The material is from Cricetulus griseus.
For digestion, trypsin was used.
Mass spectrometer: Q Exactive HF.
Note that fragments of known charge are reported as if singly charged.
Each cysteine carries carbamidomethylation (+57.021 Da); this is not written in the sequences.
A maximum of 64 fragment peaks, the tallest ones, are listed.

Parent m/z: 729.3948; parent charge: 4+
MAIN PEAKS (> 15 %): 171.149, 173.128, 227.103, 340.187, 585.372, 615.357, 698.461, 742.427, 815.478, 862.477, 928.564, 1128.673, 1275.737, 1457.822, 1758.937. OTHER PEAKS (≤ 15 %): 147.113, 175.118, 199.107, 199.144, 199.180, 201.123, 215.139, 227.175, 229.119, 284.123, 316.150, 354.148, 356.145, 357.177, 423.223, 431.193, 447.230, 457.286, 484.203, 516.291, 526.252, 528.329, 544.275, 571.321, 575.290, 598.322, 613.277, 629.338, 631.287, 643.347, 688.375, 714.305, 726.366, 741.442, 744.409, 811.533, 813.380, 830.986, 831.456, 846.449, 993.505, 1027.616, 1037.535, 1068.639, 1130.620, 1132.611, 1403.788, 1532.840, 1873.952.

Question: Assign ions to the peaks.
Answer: 147.113 [y1]; 457.286 [y4]; 528.329 [y5]; 615.357 [y6]; 815.478 [y8]; 928.564 [y9]; 1027.616 [y10]; 1128.673 [y11]; 1275.737 [y12]; 1403.788 [y13]; 1532.840 [y14]; 831.456 [y15++]; 1758.937 [y16]; 1873.952 [y17]; 1037.535 [y19++]; 199.144 [b2]; 629.338 [b6]; 742.427 [b7]; 598.322 [y6-NH3]; 171.149 [a2]; 173.128 [internal-SL-CO]; 199.107 [internal-PE-CO]; 201.123 [internal-SL]; 227.103 [internal-PE]; 229.119 [internal-LD]; 284.123 [internal-GPE]; 316.150 [internal-SLD]; 340.187 [internal-PEL]; 356.145 [internal-PEE]; 431.193 [internal-FGPE]; 484.203 [internal-PEEQ]

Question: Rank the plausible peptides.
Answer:
#1 VVFGPELVSLDPEEQFTVLSLSAGRPK | very strong

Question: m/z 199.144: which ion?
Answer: It is b2 at m/z 199.144: the first 2 residues (VV), charge 1+.

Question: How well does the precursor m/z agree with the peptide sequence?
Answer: The error is +0.5 ppm, given a calculated m/z of 729.3945.